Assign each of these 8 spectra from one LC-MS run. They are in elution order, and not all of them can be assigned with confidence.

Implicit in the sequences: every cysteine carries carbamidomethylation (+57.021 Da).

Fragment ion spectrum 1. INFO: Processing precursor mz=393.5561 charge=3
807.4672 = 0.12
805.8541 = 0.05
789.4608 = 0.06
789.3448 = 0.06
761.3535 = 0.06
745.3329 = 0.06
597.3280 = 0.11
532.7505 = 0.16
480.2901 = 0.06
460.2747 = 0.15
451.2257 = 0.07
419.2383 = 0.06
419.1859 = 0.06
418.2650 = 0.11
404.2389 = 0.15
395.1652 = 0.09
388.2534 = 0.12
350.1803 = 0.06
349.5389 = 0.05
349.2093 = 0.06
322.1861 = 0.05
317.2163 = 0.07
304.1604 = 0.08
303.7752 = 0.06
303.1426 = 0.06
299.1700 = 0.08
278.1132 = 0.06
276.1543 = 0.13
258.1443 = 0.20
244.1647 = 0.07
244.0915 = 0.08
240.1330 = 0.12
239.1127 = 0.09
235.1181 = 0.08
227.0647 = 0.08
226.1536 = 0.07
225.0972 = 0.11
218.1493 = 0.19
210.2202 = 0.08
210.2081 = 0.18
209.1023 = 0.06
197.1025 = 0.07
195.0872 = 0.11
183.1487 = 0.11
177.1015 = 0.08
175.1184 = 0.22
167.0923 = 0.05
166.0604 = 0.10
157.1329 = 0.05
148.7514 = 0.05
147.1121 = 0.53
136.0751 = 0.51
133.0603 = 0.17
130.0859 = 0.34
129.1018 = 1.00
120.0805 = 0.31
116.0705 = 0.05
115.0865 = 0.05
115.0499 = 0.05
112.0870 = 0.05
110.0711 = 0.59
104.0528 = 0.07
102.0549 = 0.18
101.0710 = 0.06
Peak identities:
147.1121	y1 +K
276.1543	y2 +E
460.2747	y4 +AI
597.3280	y5 +H
299.1700	y5^2
807.4672	y7 +PL
404.2389	y7^2
244.0915	b2 +DQ
129.1018	y1-H2O
130.0859	y1-NH3
258.1443	y2-H2O
789.4608	y7-H2O
227.0647	b2-NH3
451.2257	b4-H2O
322.1861	internal LHA
419.2383	internal PLHA
101.0710	imm Q
102.0549	imm E
110.0711	imm H
Ranking:
- DQKPLHAIEK | 95%
Molecular formula: C52H87N15O16 | Error: +0.8 ppm | Explained intensity: 47% | Source protein: Trichohyalin-like isoform X1 (LOC116302381, A0A6P8IMA5) | Protein positions: 783-792 | Precursor neutral mass: 1177.646 Da

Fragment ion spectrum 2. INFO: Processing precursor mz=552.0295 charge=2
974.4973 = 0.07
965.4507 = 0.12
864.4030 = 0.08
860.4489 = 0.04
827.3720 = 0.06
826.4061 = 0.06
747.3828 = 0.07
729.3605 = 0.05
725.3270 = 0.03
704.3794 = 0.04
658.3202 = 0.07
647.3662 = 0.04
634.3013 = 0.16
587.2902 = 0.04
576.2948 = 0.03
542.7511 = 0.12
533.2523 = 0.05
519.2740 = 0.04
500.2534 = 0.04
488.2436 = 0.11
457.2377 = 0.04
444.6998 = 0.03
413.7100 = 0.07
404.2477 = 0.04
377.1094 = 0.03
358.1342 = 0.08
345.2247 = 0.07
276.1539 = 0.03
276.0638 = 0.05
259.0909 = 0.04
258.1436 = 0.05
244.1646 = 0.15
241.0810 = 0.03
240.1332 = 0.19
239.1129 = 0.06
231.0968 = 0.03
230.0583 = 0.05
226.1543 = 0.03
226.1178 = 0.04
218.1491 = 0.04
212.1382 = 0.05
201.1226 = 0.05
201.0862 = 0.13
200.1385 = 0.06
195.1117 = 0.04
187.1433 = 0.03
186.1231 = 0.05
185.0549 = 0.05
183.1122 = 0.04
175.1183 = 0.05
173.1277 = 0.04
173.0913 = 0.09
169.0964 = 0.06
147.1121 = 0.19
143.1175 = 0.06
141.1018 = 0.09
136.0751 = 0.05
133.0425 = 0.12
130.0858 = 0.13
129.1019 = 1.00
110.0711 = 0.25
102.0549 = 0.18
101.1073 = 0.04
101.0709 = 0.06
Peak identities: no ion series assigned
Ranking: unassigned
Precursor neutral mass: 1102.044 Da

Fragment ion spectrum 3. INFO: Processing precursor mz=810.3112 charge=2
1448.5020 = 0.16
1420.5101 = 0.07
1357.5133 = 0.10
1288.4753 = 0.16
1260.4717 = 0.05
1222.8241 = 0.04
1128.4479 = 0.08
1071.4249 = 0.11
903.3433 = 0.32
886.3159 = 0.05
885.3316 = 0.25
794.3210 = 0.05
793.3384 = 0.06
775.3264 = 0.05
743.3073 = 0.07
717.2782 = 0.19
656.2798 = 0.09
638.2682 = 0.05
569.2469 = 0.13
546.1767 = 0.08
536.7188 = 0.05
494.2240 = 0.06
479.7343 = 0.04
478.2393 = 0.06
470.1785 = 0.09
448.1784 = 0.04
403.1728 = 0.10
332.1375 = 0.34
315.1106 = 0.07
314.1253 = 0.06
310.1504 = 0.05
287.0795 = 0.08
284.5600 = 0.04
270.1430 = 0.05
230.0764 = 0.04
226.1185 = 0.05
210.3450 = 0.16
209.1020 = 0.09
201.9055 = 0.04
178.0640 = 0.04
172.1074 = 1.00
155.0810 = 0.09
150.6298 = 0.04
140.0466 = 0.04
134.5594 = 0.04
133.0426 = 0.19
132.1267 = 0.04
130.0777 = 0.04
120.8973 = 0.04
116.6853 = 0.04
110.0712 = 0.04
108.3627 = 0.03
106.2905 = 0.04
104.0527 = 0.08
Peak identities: no ion series assigned
Ranking: none found
Precursor neutral mass: 1618.608 Da

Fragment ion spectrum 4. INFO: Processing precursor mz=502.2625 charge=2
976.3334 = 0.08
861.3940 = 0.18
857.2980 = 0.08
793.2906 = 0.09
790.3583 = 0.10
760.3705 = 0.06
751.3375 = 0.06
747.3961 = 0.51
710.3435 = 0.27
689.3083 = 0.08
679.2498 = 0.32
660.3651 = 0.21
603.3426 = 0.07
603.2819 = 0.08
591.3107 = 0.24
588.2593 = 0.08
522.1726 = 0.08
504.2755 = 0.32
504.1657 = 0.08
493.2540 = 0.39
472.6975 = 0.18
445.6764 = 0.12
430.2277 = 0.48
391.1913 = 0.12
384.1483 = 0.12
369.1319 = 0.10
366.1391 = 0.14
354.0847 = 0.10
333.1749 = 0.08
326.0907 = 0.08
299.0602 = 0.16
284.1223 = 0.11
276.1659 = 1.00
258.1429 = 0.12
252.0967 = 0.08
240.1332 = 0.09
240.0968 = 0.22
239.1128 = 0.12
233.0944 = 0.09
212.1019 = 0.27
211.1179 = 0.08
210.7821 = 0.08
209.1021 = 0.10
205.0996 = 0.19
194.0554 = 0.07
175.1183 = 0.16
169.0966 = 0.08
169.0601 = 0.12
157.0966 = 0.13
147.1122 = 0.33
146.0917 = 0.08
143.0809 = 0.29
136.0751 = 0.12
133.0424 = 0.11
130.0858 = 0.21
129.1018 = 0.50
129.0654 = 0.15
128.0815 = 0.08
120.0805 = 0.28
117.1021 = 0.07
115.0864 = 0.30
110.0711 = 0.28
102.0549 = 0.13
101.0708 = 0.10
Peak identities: no ion series assigned
Ranking: no reliable match
Precursor neutral mass: 1002.510 Da

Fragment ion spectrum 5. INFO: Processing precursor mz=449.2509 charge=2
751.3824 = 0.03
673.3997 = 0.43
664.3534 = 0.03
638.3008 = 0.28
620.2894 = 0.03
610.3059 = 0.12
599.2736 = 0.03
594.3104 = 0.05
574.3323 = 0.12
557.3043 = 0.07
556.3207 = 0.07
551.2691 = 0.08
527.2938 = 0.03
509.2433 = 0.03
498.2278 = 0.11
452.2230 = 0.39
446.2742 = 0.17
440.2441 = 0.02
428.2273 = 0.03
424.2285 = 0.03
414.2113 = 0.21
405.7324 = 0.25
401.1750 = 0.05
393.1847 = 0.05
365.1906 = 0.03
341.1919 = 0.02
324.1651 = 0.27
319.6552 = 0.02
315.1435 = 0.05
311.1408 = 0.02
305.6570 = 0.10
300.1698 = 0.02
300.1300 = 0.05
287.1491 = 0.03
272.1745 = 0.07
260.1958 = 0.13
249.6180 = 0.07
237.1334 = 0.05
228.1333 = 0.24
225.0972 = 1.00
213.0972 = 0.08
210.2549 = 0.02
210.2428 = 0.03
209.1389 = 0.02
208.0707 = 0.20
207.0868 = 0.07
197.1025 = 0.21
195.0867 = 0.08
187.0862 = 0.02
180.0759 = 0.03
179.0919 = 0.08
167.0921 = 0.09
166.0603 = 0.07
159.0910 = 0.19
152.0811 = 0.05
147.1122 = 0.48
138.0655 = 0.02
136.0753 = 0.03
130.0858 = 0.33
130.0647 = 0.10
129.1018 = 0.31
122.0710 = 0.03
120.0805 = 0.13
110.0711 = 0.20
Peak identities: no ion series assigned
Ranking: no confident match
Precursor neutral mass: 896.487 Da

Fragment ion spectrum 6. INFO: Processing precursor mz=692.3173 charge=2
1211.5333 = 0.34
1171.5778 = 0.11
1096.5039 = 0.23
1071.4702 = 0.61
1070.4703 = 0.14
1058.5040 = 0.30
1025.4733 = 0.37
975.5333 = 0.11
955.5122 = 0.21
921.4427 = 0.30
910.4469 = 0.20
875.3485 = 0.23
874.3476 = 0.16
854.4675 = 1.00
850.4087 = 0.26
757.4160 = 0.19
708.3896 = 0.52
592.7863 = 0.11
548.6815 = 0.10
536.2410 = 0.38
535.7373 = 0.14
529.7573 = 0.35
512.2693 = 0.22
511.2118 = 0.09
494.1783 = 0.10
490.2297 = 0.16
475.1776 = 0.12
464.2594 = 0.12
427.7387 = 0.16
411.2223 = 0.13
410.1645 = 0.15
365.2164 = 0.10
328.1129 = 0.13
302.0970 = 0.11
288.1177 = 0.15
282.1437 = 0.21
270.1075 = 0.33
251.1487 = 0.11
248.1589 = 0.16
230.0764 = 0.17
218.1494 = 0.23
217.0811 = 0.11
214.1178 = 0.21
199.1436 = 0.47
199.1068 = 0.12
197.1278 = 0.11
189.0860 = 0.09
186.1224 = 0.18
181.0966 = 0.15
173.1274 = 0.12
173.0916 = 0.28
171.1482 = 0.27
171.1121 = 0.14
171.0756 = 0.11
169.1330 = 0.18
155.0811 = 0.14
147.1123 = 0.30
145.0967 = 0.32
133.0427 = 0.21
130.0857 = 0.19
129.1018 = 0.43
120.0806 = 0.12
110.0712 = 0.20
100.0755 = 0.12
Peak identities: no ion series assigned
Ranking: unassigned
Precursor neutral mass: 1382.620 Da

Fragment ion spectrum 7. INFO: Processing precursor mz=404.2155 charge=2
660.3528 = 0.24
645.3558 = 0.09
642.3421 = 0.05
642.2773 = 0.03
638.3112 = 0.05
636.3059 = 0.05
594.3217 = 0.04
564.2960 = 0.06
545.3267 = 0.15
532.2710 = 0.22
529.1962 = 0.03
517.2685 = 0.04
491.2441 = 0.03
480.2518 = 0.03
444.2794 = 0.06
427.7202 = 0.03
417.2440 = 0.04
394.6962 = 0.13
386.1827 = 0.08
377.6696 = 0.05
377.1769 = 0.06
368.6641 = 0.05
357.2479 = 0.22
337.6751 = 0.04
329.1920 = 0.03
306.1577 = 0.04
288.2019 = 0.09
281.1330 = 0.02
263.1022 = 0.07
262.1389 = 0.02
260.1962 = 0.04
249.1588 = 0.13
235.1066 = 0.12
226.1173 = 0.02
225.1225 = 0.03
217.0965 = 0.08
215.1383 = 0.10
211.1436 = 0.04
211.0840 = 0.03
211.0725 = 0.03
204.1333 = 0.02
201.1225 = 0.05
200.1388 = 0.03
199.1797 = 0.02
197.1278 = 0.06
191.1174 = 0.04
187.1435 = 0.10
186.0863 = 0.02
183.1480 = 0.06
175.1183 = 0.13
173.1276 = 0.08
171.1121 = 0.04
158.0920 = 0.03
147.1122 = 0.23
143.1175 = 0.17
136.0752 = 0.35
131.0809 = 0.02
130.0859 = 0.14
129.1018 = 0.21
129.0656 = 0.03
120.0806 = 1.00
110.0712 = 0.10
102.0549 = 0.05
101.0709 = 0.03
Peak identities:
147.1122	y1 +K
260.1962	y2 +I
357.2479	y3 +P
444.2794	y4 +S
545.3267	y5 +T
660.3528	y6 +D
263.1022	b2 +FD
129.1018	y1-H2O
130.0859	y1-NH3
642.3421	y6-H2O
235.1066	a2
183.1480	internal PI-CO
211.1436	internal PI
120.0806	imm F
Ranking:
- FDTSPIK | 95%
Molecular formula: C37H58N8O12 | Error: -1.2 ppm | Explained intensity: 46% | Source protein: Uncharacterized protein LOC116294019 (LOC116294019, A0A6P8HLZ1) | Protein positions: 763-769 | Precursor neutral mass: 806.416 Da

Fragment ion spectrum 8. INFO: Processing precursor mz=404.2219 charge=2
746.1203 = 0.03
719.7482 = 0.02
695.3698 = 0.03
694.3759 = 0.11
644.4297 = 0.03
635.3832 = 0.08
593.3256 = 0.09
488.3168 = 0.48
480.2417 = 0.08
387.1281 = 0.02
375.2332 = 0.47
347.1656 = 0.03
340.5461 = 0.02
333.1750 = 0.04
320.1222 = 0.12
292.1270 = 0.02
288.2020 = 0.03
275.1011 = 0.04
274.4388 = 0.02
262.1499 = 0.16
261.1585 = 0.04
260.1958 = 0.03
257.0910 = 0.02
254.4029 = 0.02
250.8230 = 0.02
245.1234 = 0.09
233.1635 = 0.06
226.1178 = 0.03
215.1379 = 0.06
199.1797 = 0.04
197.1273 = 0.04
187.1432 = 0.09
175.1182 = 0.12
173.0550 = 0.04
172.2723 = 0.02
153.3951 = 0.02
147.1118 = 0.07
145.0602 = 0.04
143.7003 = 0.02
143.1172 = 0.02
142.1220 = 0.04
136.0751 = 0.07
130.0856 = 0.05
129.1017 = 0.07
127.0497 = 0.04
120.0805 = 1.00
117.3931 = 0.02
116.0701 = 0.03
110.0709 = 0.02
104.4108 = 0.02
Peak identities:
175.1182	y1 +R
288.2020	y2 +L
375.2332	y3 +S
488.3168	y4 +I
635.3832	y5 +F
173.0550	b2 +GD
320.1222	b3 +F
145.0602	a2
292.1270	a3
233.1635	internal FI-CO
261.1585	internal FI
120.0805	imm F
Ranking:
- GDFISLR | 75%
- anything else | 25%
Precursor neutral mass: 806.429 Da

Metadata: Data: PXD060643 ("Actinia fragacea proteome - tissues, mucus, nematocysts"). Organism of origin: Actinia fragacea. The sample: extract: SDT buffer protein extract, trypsin digest. Digestion of the proteins employed trypsin. Instrument | Q Exactive HF.